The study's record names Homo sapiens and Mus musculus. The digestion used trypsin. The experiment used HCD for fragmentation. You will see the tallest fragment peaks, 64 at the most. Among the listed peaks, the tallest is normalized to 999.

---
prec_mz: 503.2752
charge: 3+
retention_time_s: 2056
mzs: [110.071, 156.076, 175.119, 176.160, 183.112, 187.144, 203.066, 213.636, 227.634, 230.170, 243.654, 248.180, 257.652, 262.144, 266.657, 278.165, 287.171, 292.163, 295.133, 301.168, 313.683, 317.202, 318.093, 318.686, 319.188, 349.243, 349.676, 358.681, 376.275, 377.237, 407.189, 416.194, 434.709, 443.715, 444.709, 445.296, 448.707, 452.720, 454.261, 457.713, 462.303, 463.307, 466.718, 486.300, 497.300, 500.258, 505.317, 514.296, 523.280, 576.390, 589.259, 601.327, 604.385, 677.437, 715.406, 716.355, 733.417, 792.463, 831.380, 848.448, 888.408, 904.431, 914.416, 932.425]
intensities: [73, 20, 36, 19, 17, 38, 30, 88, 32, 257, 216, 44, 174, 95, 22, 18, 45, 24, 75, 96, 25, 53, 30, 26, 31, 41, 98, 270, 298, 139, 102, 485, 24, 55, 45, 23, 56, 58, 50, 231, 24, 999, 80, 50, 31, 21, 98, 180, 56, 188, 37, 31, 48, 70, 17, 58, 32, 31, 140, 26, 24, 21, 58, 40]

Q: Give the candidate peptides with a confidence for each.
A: [+229.1629]-FHSDDTISK[+229.1629] [99%]

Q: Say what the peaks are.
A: 463.307 y2, 416.194 b5++, 376.275 y1, 358.681 b4++, 230.170 whole tag, 457.713 b6-H2O++, 576.390 y3, 514.296 b2, 257.652 b2++, 831.380 b5, 377.237 b1, 407.189 b5-H2O++, 349.676 b4-H2O++, 301.168 b3++, 466.718 b6++, 110.071 immonium H, 677.437 y4, 914.416 b6-H2O, 716.355 b4, 486.300 a2, 349.243 a1, 932.425 b6, 601.327 b3, 792.463 y5, 203.066 int(SD), 318.093 int(SDD), 292.163 b3-H2O++, 445.296 y2-H2O, 904.431 a6

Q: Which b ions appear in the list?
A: b1, b2, b3, b4, b5 and b6.